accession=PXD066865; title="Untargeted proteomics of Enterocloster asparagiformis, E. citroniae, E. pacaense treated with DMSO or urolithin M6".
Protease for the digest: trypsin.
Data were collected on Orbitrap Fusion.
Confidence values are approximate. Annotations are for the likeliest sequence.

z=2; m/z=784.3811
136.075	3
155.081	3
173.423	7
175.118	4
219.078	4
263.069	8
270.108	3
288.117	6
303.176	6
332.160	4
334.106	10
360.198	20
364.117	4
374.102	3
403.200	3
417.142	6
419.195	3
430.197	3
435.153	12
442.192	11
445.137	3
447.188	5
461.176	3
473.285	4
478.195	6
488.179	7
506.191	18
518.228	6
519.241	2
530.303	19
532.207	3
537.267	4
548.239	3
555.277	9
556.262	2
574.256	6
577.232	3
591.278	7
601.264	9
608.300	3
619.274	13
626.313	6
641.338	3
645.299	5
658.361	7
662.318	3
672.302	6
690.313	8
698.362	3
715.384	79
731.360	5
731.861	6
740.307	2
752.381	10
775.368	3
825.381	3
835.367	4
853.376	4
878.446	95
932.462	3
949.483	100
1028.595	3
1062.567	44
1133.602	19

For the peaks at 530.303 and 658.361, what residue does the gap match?
The two peaks differ by 128.058; this matches glutamine (Q), residue mass 128.059.

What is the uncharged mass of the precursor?
By the relation M = (m/z − 1.00728) × 2, M is 1566.748 Da.

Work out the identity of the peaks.
175.118 y1, 303.176 y3, 360.198 y4, 473.285 y5, 530.303 y6, 658.361 y7, 715.384 y8, 878.446 y9, 949.483 y10, 1062.567 y11, 1133.602 y12, 288.117 b3, 435.153 b4, 506.191 b5, 619.274 b6, 690.313 b7, 853.376 b8, 641.338 y7-NH3, 698.362 y8-NH3, 932.462 y10-NH3, 155.081 b2-H2O, 270.108 b3-H2O, 417.142 b4-H2O, 442.192 b5-CH4SO, 488.179 b5-H2O, 555.277 b6-CH4SO, 601.264 b6-H2O, 626.313 b7-CH4SO, 672.302 b7-H2O, 835.367 b8-H2O, 478.195 a5, 591.278 a6, 662.318 a7, 825.381 a8, 752.381 precursor-CH4SO²⁺, 775.368 precursor-H2O²⁺, 219.078 internal-M[Oxidation]A, 263.069 internal-DM[Oxidation], 334.106 internal-DM[Oxidation]A, 364.117 internal-TDM[Oxidation], 403.200 internal-M[Oxidation]ALA, 447.188 internal-DM[Oxidation]AL, 136.075 imm(Y)

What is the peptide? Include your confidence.
* ATDM[Oxidation]ALAYGQGIGGAR (near certain)